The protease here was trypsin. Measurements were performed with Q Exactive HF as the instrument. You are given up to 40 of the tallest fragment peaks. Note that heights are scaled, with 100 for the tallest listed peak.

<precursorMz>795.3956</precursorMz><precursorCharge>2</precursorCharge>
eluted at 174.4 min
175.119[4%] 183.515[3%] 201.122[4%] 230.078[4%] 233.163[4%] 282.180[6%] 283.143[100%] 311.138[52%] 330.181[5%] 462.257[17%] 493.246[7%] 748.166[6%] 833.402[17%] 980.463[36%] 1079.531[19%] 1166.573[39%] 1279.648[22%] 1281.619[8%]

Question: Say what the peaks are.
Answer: 462.26 y4, 833.40 y7, 980.46 y8, 1079.53 y9, 1166.57 y10, 1279.65 y11, 311.14 b2, 493.25 b4-H2O, 283.14 a2, 201.12 LS internal

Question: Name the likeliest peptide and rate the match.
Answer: YFLSVFNQEDSIK
Assignment confidence: 0.99
Close rivals: n/a

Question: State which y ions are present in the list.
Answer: y4, y7, y8, y9, y10 and y11.

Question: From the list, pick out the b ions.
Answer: b2.

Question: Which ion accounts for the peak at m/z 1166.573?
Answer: m/z 1166.573 is identified as y10, representing the last 10 residues (SVFNQEDSIK), charge 1+.

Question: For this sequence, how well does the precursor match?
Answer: Referenced to the computed m/z of 795.3959, the error is -0.4 ppm.